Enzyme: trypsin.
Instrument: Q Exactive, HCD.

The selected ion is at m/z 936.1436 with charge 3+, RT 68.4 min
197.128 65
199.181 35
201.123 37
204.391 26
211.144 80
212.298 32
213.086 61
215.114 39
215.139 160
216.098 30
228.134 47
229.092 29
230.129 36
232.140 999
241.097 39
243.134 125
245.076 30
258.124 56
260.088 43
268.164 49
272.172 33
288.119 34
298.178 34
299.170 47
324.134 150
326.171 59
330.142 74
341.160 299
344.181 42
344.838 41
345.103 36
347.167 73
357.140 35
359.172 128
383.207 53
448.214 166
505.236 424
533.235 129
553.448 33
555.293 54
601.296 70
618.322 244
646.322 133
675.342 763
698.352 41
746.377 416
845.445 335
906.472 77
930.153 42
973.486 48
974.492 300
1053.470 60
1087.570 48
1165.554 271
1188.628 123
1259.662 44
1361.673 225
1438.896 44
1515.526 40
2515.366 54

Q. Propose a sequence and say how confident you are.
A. IPSYNALFSGDPVWATLEVAGLGTDGR - 99%

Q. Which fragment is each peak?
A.
* 197.128 = PV internal
* 211.144 = b(2)
* 213.086 = DP internal
* 215.114 = y(2)-NH3
* 215.139 = TL internal
* 216.098 = y(4)-NH3++
* 228.134 = VAG internal
* 230.129 = WA-CO internal
* 232.140 = y(2)
* 243.134 = LE internal
* 258.124 = WA internal
* 260.088 = SGD internal
* 298.178 = b(3)
* 299.170 = NAL internal
* 326.171 = TLE-H2O internal
* 330.142 = y(3)-NH3
* 341.160 = WAT-H2O internal
* 344.181 = TLE internal
* 347.167 = y(3)
* 357.140 = SGDP internal
* 359.172 = WAT internal
* 383.207 = PVW internal
* 448.214 = y(4)
* 505.236 = y(5)
* 533.235 = PSYNA internal
* 555.293 = PVWAT internal
* 601.296 = y(6)-NH3
* 618.322 = y(6)
* 646.322 = b(6)
* 675.342 = y(7)
* 746.377 = y(8)
* 845.445 = y(9)
* 906.472 = b(8)
* 974.492 = y(10)
* 1087.570 = y(11)
* 1165.554 = b(11)
* 1188.628 = y(12)
* 1259.662 = y(13)
* 1361.673 = b(13)